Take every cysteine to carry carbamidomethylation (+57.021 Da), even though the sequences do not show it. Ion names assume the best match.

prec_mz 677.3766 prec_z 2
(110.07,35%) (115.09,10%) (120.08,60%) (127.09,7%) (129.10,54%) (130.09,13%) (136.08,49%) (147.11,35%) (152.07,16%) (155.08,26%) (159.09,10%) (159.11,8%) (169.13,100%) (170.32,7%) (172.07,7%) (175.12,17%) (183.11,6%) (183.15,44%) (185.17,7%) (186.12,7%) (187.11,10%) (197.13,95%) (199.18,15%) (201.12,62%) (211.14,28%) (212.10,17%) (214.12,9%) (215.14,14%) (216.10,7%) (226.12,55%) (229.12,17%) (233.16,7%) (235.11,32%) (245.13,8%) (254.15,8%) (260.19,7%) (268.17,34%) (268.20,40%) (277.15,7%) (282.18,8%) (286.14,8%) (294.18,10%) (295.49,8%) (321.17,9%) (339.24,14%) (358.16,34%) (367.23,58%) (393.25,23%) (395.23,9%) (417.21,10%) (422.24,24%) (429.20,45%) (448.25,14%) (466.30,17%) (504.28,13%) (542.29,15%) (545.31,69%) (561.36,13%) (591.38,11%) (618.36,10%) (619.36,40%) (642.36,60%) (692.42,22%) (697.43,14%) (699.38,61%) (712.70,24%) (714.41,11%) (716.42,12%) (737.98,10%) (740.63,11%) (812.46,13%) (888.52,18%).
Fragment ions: 545.31: y5, 201.12: a2, 699.38: y7, 120.08: immonium F, 642.36: y6, 129.10: y1-H2O, 429.20: b4, 147.11: y1, 358.16: b3, 268.17: internal IGP, 229.12: b2, 542.29: b5, 812.46: y8, 130.09: y1-NH3, 187.11: y2-NH3, 186.12: y2-H2O
First choice: DIEALIGPPPFGK (0.99)
Explained intensity: 34%
Bond coverage: 8 of 12
Protein match: Paraplegin (410289, A0A7M7GRX6)
Position in protein: 723-735
Organism: Apis mellifera
Observed mass: 1352.739 Da
Order not shown by the fragments: D1-I2, P9-G12

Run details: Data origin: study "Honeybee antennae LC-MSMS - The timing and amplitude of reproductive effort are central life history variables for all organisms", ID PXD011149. The sample is from Apis mellifera. The digesting enzyme was trypsin. What were the spectra measured on? Q Exactive.